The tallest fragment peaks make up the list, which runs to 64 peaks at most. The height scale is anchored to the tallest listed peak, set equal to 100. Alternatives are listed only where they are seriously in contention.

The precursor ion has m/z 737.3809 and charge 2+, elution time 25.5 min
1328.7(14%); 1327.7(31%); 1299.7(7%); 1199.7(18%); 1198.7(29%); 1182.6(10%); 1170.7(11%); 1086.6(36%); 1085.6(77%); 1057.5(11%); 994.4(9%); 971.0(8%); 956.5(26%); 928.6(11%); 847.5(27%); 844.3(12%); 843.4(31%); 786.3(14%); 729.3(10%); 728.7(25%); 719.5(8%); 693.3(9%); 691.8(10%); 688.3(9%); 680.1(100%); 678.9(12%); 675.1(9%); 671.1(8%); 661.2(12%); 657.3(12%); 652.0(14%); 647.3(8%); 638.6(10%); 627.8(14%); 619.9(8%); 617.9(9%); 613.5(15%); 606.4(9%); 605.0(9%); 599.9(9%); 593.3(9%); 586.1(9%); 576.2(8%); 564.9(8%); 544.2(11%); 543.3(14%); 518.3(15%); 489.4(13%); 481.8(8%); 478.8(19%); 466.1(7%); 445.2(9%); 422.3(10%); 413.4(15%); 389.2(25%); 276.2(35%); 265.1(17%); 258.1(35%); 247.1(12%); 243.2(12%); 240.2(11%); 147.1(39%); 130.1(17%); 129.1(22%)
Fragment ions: 147.1 y1 +K | 276.2 y2 +E | 389.2 y3 +I | 518.3 y4 +E | 688.3 y6 +GI | 466.1 y8++ +IE | 680.1 y12++ | 657.3 b6 | 786.3 b7 +E | 843.4 b8 +G | 422.3 b8++ | 956.5 b9 +I | 478.8 b9++ | 1085.6 b10 +E | 543.3 b10++ | 1198.7 b11 +I | 599.9 b11++ | 1327.7 b12 +E | 129.1 y1-H2O | 258.1 y2-H2O | 1057.5 a10 | 1170.7 a11 | 1299.7 a12 | 728.7 parent-H2O++ | 844.3 b8 M+1 | 1086.6 b10 M+1 | 1199.7 b11 M+1 | 1328.7 b12 M+1
Interpretation: DSRGQIEGIEIEK (almost certain)
Modified residues: none
Formula: C61H104N18O24
Theoretical neutral mass: 1472.7471 Da
Explained intensity: 64%
Bond coverage: 9 of 12
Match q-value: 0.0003
From protein: 4Fe-4S ferredoxin iron-sulfur binding domain protein (Ccel_3366, B8I1M0)
Protein's organism: Ruminiclostridium cellulolyticum
Observed mass: 1472.747 Da
Order not shown by the fragments: S2-Q5

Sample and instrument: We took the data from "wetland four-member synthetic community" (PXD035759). Peptides were produced with trypsin as the protease. Peptides were fragmented with HCD and the spectra were recorded on LTQ Orbitrap Elite. Fragment tolerance: 0.5 m/z.